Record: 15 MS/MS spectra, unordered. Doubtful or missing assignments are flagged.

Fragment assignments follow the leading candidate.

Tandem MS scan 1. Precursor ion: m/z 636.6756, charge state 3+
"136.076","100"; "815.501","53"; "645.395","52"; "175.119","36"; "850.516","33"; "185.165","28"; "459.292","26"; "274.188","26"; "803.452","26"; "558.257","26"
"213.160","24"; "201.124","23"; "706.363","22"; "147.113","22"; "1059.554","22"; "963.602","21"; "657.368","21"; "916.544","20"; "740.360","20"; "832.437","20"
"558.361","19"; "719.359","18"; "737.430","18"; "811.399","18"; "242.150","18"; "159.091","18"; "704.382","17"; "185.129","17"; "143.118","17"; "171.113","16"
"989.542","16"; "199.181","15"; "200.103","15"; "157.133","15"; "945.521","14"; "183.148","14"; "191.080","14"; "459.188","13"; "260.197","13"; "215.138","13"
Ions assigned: {"imm Y": 136.076, "internal AV-CO": 143.118, "y1": 147.113, "internal AV": 171.113, "internal AQ": 200.103, "internal VT": 201.124, "internal QL": 242.150, "y2": 260.197, "b5": 459.188, "y4": 459.292, "b6": 558.257, "y5": 558.361, "y6": 645.395, "b8-H2O": 740.360, "b9-H2O": 811.399, "y8": 815.501, "y9": 916.544}
Peptide call: N[Deamidated]SNAAVVTAYTGLSVAQLK
Reliability: 70%
Not ruled out: NSN[Deamidated]AAVVTAYTGLSVAQLK (25%)
The doubt is over which residue is modified.

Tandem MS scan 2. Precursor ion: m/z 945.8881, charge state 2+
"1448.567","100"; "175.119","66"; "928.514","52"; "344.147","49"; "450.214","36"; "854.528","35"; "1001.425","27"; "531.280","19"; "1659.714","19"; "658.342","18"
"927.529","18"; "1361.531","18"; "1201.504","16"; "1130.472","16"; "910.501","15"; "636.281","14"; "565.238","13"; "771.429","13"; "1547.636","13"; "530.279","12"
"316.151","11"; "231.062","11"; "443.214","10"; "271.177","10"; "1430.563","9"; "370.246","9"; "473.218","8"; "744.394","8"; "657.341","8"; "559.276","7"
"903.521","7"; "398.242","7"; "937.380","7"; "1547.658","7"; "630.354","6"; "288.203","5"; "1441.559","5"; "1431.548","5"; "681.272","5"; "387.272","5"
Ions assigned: {"y1": 175.119, "b2": 231.062, "a3": 316.151, "b3": 344.147, "b4": 443.214, "y4": 450.214, "y5": 565.238, "y6": 636.281, "y12²⁺": 681.272, "precursor-NH3²⁺": 937.380, "y9": 1001.425, "y10": 1130.472, "y11": 1201.504, "y12": 1361.531, "y13-H2O": 1430.563, "y13-NH3": 1431.548, "b13": 1441.559, "y13": 1448.567, "y14": 1547.636}
Peptide call: DDLVSC[Carbamidomethyl]AEGNH[Carbamidomethyl]ADSGMR
Reliability: 70%

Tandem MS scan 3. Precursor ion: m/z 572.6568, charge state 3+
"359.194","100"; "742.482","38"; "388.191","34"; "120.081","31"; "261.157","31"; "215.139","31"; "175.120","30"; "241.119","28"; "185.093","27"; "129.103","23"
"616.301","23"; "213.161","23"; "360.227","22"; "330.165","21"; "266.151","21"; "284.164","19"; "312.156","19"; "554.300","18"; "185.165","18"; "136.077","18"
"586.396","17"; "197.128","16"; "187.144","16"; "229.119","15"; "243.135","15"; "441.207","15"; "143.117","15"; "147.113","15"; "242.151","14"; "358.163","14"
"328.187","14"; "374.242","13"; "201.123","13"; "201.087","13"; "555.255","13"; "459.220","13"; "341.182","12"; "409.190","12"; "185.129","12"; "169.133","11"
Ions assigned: {"imm F": 120.081, "y1-H2O": 129.103, "y1": 147.113, "b2": 241.119, "internal STGL": 359.194, "y4": 374.242, "b3": 388.191, "y6": 586.396, "b5": 616.301, "y8": 742.482}
Peptide call: [Delta:H(2)C(2)]-VDFLDSTGLGVLVGGLK
Reliability: 40%

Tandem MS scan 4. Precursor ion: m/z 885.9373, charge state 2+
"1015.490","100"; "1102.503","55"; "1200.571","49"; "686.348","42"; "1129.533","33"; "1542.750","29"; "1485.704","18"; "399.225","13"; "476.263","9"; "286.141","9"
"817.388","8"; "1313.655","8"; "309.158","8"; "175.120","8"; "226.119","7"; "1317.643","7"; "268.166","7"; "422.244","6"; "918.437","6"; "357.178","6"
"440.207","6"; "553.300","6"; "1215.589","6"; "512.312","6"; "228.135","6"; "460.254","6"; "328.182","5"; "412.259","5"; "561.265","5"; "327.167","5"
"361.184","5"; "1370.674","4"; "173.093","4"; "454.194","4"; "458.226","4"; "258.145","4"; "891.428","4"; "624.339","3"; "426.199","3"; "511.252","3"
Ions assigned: {"b2": 173.093, "y1": 175.120, "b3-H2O": 268.166, "internal IN[Deamidated]G": 286.141, "internal N[Deamidated]GIA": 357.178, "y3": 361.184, "internal IN[Deamidated]GI": 399.225, "b5": 458.226, "y4": 460.254, "b6-H2O": 553.300, "b7-H2O": 624.339, "y6": 686.348, "y7": 817.388, "y8": 918.437, "y9": 1015.490, "y10": 1129.533, "y11": 1200.571, "y12": 1313.655, "y13": 1370.674, "y14": 1485.704}
Peptide call: ATIN[Deamidated]GIANPTMPEVGER
Reliability: 99%

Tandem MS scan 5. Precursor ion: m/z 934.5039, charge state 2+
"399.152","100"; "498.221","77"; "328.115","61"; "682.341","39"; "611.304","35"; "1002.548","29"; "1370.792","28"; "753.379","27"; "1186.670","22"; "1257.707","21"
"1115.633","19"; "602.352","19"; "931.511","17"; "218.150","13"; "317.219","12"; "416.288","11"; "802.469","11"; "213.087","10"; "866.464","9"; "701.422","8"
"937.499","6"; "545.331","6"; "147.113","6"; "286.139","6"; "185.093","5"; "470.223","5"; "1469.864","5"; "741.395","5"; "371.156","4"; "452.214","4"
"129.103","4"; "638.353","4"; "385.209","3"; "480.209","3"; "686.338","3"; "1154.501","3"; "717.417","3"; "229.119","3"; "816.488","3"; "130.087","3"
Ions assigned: {"y1-H2O": 129.103, "y1-NH3": 130.087, "y1": 147.113, "a2": 185.093, "b2": 213.087, "y2": 218.150, "internal EV": 229.119, "internal DAV": 286.139, "y3": 317.219, "b3": 328.115, "a4": 371.156, "internal ALAE": 385.209, "b4": 399.152, "y4": 416.288, "a5": 470.223, "b5-H2O": 480.209, "b5": 498.221, "y5": 545.331, "y6": 602.352, "b6": 611.304, "b7": 682.341, "y7": 701.422, "b8": 753.379, "y8": 802.469, "b9": 866.464, "y9": 931.511, "b10": 937.499, "y10": 1002.548, "y11": 1115.633, "y12": 1186.670, "y13": 1257.707, "y14": 1370.792, "y15": 1469.864}
Peptide call: [Delta:H(2)C(2)]-DADAVLAALAETVGEVVAK
Reliability: 90%

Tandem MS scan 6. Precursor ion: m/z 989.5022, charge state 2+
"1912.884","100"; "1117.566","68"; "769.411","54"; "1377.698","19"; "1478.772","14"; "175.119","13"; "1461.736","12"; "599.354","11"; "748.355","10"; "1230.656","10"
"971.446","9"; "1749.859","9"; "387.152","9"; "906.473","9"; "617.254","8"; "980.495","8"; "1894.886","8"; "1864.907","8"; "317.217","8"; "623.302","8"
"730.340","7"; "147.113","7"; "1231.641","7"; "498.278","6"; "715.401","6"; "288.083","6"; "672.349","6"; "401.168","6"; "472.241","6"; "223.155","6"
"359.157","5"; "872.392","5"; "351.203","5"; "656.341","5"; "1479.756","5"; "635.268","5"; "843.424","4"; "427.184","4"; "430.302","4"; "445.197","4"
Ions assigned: {"y1": 147.113, "internal N[Deamidated]GD": 288.083, "y3": 317.217, "internal N[Deamidated]GDV": 387.152, "b4": 401.168, "internal PEEA": 427.184, "internal PPEEAV": 623.302, "y6": 672.349, "b7-H2O": 730.340, "b7": 748.355, "y7": 769.411, "b8-H2O": 843.424, "y8": 906.473, "precursor-H2O²⁺": 980.495, "y10": 1117.566, "y11": 1230.656, "y12": 1377.698, "y13-NH3": 1461.736, "y13": 1478.772, "y16": 1749.859, "y17": 1864.907}
Peptide call: IN[Deamidated]GDVTFLPNHPPEEAVK
Reliability: 95%

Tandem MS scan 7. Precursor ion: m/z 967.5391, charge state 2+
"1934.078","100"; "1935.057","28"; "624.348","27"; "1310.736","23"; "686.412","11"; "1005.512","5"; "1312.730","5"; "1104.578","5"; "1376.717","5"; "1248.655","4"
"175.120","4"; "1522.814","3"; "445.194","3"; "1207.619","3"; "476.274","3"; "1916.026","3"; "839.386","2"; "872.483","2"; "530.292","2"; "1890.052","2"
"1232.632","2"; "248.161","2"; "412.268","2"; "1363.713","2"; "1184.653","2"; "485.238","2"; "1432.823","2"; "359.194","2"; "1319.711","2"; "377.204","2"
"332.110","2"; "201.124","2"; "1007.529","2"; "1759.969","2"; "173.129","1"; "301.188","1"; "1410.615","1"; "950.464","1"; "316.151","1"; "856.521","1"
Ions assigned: {"y1": 175.120, "internal VES": 316.151, "b4": 412.268, "y4-NH3": 485.238, "b6": 624.348, "y8": 872.483, "y12": 1310.736, "b14": 1432.823, "y14": 1522.814, "b17": 1759.969, "precursor": 1934.078}
Peptide call: VGVRPDPLVESLGLPTER
Reliability: 90%

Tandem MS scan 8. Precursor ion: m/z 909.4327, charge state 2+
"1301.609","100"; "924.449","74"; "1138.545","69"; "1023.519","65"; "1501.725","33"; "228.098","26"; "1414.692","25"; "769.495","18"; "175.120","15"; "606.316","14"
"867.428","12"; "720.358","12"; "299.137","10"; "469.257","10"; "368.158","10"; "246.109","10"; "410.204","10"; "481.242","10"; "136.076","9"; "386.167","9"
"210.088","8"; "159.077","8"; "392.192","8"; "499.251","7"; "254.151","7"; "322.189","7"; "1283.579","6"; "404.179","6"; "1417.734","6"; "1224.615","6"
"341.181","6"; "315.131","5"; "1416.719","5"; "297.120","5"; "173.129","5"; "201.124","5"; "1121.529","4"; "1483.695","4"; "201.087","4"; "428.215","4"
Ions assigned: {"imm Y": 136.076, "b2": 159.077, "internal SL-CO": 173.129, "y1": 175.120, "internal SL": 201.124, "b3-H2O": 228.098, "b3": 246.109, "b4-H2O": 299.137, "y2": 322.189, "b5-H2O": 386.167, "b5": 404.179, "y3": 469.257, "b6-H2O": 499.251, "y4": 606.316, "y5": 720.358, "y6": 867.428, "y7": 924.449, "y8": 1023.519, "y9-NH3": 1121.529, "y9": 1138.545, "y10": 1301.609, "y11": 1414.692, "y12": 1501.725}
Peptide call: ASSASLYDVGFNHFFR
Reliability: 99%

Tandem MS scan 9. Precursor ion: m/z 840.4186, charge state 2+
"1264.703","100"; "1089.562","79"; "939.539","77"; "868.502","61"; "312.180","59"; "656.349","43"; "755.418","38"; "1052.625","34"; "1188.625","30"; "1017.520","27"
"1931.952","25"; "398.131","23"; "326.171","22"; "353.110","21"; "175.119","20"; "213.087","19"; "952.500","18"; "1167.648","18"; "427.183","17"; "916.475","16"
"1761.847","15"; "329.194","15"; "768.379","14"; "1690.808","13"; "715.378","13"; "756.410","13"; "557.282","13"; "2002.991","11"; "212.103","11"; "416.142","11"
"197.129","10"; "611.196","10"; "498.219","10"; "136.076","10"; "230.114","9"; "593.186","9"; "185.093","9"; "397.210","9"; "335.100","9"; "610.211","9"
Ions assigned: {"y1": 175.119, "internal PD-CO": 185.093, "internal NP": 212.103, "internal PD": 213.087, "internal PDL": 326.171, "y3": 329.194, "internal PDLA": 397.210, "b4-H2O": 398.131, "b4": 416.142, "y5": 557.282, "b6-H2O": 610.211, "b6-NH3": 611.196, "y6": 656.349, "y7": 755.418, "y8": 868.502, "y9": 939.539, "y10": 1052.625, "y11": 1167.648, "y12": 1264.703}
Peptide call: EN[Deamidated]GNPDLALVVNNGPR
Reliability: 90%
Not ruled out: ENGN[Deamidated]PDLALVVNNGPR (10%)
The doubt is over which residue is modified.

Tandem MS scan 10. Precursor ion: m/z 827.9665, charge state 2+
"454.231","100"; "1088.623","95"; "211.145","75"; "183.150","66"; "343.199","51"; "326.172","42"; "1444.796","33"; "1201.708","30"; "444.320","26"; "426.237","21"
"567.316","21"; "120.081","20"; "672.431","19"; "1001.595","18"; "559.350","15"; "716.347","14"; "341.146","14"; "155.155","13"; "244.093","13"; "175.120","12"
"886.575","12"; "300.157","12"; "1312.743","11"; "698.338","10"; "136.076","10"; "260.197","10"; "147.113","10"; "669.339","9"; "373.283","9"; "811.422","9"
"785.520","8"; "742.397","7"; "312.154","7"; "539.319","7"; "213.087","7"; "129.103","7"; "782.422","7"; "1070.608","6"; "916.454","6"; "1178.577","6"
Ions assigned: {"y1-H2O": 129.103, "y1": 147.113, "a2": 183.150, "b2": 211.145, "internal DQ": 244.093, "y2": 260.197, "internal LDA": 300.157, "b3": 326.172, "y3": 373.283, "a4": 426.237, "y4": 444.320, "b4": 454.231, "a5": 539.319, "y5": 559.350, "b5": 567.316, "y6": 672.431, "y7": 785.520, "y9": 1001.595, "y10-H2O": 1070.608, "y10": 1088.623, "y11": 1201.708, "y12-NH3": 1312.743, "y13": 1444.796}
Peptide call: [Delta:H(2)C(2)]-IADQISDTILDALLK
Reliability: 90%

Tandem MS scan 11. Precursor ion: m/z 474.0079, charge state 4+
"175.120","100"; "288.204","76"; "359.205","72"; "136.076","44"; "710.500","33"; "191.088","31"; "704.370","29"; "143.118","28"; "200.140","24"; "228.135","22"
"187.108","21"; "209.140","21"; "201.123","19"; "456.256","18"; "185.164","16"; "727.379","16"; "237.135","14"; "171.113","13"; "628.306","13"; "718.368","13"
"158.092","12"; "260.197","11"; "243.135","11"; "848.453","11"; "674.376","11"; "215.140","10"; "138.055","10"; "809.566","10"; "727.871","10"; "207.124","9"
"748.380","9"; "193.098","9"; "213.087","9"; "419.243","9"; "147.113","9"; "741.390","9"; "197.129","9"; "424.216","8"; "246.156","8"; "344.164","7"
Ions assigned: none
Peptide call: not identified

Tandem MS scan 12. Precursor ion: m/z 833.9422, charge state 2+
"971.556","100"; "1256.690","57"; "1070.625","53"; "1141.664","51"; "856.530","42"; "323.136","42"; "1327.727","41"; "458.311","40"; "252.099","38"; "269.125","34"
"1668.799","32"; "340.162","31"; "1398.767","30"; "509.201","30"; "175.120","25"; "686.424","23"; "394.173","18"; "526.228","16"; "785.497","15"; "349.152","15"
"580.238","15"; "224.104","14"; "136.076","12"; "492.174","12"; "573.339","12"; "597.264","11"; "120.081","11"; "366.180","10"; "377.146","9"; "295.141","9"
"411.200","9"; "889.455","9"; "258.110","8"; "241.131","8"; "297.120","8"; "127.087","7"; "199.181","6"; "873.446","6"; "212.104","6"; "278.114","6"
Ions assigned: {"a1": 127.087, "y1": 175.120, "a2": 241.131, "b2-NH3": 252.099, "internal AAD": 258.110, "b2": 269.125, "b3-NH3": 323.136, "b3": 340.162, "b4-NH3": 394.173, "b4": 411.200, "y4": 458.311, "b5-NH3": 509.201, "b5": 526.228, "y5": 573.339, "b6-NH3": 580.238, "b6": 597.264, "y6": 686.424, "y7": 785.497, "y8": 856.530, "y9": 971.556, "y10": 1070.625, "y11": 1141.664, "y12": 1256.690, "y13": 1327.727, "y14": 1398.767}
Peptide call: [Delta:H(2)C(2)]-QNAADAVDAVLDAIVR
Reliability: 30%

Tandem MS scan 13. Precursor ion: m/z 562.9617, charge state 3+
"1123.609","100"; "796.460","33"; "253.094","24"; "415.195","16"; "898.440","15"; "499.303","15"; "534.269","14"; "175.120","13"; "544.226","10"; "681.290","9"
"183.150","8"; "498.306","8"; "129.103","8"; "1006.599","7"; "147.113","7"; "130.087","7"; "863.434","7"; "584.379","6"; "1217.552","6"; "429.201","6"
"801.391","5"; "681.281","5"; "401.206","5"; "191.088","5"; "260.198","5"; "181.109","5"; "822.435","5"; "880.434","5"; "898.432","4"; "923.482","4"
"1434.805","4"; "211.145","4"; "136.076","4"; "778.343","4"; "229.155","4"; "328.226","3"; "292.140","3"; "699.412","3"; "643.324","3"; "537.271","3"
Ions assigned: {"y1-H2O": 129.103, "y1-NH3": 130.087, "y1": 147.113, "b2": 253.094, "y2": 260.198, "internal PGH": 292.140, "internal PGHH": 429.201, "internal PLPN[Deamidated]GG": 537.271, "b5": 544.226, "y6": 584.379, "b6": 681.281, "y7": 699.412, "b7": 778.343, "y8": 796.460, "y10": 1006.599, "b12": 1217.552, "y14": 1434.805}
Peptide call: HDPGHHPLPN[Deamidated]GGPILK
Reliability: 99%

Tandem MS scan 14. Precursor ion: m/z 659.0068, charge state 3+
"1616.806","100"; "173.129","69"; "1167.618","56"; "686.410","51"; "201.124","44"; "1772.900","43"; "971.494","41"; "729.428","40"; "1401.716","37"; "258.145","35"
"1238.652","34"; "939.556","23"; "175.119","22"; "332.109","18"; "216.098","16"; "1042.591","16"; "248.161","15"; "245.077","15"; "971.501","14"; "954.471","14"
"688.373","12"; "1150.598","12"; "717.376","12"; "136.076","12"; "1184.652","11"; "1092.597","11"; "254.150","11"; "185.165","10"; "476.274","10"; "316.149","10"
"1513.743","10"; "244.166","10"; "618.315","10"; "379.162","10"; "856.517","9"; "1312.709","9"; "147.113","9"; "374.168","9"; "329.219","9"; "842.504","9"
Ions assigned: {"y1": 147.113, "y2": 248.161, "b2": 258.145, "y4": 476.274, "y6": 686.410, "y8": 856.517, "y9-H2O": 939.556}
Peptide call: [Carbamidomethyl]-LSDELGAGSMTGLPIVETK
Reliability: 15%
Not ruled out: LSDE[Carbamidomethyl]LGAGSMTGLPIVETK (10%); LSDELGAGSM[Carbamidomethyl]TGLPIVETK (10%)
The doubt is over which residue is modified.

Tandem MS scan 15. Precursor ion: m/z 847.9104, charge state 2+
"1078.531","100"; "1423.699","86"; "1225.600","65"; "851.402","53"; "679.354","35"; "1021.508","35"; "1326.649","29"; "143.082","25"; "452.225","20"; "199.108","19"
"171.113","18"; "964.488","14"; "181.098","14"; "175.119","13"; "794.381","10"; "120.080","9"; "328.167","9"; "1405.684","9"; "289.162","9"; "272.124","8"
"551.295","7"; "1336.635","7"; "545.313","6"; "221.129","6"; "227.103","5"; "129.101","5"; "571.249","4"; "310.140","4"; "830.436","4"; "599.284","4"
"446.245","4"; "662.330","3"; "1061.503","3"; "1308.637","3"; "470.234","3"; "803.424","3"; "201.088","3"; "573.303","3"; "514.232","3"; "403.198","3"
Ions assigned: {"imm F": 120.080, "b2": 143.082, "internal GL": 171.113, "y1": 175.119, "internal PT-H2O": 181.098, "internal PT": 199.108, "internal AE": 201.088, "internal EP": 227.103, "b3": 272.124, "y2": 289.162, "internal PTFG": 403.198, "y3": 452.225, "y4": 551.295, "internal PTFGGL": 573.303, "b6-H2O": 599.284, "y5-NH3": 662.330, "y5": 679.354, "y6": 794.381, "y7": 851.402, "y8": 964.488, "y9": 1021.508, "y10-NH3": 1061.503, "y10": 1078.531, "y11": 1225.600, "y12-H2O": 1308.637, "y12": 1326.649, "y13-H2O": 1405.684, "y13": 1423.699}
Peptide call: AAEPTFGGLGDQVYNR
Reliability: 99%

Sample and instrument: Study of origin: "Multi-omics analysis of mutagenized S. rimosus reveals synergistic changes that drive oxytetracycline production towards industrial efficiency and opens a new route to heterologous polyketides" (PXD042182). The sample is from Streptomyces rimosus subsp. rimosus. The peptides come from proteins digested with trypsin. Spectrometer: Q Exactive HF. Where isotope peaks gave a fragment's charge, it was converted to its singly charged m/z.